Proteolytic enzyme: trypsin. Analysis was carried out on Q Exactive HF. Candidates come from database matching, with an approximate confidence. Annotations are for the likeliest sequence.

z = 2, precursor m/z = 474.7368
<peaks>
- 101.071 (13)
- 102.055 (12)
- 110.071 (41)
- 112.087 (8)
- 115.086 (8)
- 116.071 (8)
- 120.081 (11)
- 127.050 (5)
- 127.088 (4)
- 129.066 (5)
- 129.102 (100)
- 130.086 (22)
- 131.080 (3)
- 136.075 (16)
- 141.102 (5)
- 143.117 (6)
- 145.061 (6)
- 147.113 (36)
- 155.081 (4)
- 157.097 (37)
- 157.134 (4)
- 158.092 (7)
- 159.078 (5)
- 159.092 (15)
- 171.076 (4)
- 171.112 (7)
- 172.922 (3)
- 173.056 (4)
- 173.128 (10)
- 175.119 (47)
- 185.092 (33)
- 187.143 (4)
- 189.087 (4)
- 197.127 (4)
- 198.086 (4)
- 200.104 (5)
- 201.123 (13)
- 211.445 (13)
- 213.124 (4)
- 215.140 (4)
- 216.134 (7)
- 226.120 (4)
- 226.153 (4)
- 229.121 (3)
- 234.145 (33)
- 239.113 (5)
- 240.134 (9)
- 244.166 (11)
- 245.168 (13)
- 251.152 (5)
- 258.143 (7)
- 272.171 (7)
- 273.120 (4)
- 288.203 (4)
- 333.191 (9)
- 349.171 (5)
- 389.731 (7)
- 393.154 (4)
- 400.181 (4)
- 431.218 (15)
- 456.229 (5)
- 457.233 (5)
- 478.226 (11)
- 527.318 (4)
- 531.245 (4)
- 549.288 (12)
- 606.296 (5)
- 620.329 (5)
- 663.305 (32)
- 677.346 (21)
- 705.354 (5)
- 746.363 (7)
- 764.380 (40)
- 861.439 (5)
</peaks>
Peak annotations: 147.113 is y1 +K | 234.145 is y2 +S | 349.171 is y3 +D | 549.288 is y5 +SL | 620.329 is y6 +A | 677.346 is y7 +G | 764.380 is y8 +S | 861.439 is y9 +P | 431.218 is y9(2+) | 185.092 is b2 +SP | 400.181 is b5 +SGA | 129.102 is y1-H2O | 130.086 is y1-NH3 | 216.134 is y2-H2O | 746.363 is y8-H2O | 157.097 is a2
Putative IDs:
1) SPSGASLDSK [firm]
PTMs: none
Monoisotopic mass: 947.4560 Da
Error: +3.2 ppm
Precursor neutral mass: 947.459 Da
Order not shown by the fragments: S6-L7